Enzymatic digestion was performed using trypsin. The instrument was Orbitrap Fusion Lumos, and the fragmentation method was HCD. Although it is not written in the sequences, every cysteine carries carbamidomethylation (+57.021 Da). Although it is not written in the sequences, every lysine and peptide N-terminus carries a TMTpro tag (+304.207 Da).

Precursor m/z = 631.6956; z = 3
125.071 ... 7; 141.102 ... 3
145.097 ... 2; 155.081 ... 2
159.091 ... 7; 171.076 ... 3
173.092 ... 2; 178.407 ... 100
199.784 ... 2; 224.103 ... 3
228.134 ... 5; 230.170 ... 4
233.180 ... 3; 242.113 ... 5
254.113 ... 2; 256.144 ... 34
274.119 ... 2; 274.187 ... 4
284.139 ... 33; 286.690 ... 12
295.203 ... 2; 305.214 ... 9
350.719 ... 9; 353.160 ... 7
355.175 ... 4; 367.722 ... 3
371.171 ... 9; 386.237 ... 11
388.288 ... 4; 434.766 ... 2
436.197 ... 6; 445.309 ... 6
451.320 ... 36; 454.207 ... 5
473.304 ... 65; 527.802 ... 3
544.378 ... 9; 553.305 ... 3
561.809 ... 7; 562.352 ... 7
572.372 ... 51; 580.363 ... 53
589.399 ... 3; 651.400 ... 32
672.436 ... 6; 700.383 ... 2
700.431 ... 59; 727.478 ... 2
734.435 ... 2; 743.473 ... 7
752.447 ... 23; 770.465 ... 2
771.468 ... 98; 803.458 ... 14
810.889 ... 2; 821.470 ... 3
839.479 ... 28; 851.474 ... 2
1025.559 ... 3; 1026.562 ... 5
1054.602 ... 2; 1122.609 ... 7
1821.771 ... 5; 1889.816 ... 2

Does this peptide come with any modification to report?
The answer is no.

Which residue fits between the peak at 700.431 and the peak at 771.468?
The difference is 71.037, which corresponds to alanine (A), residue mass 71.037.

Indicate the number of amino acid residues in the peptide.
It contains 12 residues.

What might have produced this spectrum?
PAVQAPWSTAEK (very strong)

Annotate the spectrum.
451.32: y_1, 580.36: y_2, 651.40: y_3, 752.45: y_4, 839.48: y_5, 1025.56: y_6, 1122.61: y_7, 561.81: y_7²⁺, 473.30: b_2, 572.37: b_3, 700.43: b_4, 771.47: b_5, 1054.60: b_7, 562.35: y_2-H2O, 734.44: y_4-H2O, 367.72: y_4-H2O²⁺, 821.47: y_5-H2O, 445.31: a_2, 544.38: a_3, 672.44: a_4, 743.47: a_5, 145.10: int TA-CO, 155.08: int TA-H2O, 173.09: int TA, 228.13: int VQ, 256.14: int PW-CO, 274.12: int WS, 284.14: int PW, 353.16: int PWS-H2O, 355.18: int APW, 371.17: int PWS, 159.09: imm W, 305.21: tag ion

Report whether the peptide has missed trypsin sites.
Missed sites: 0.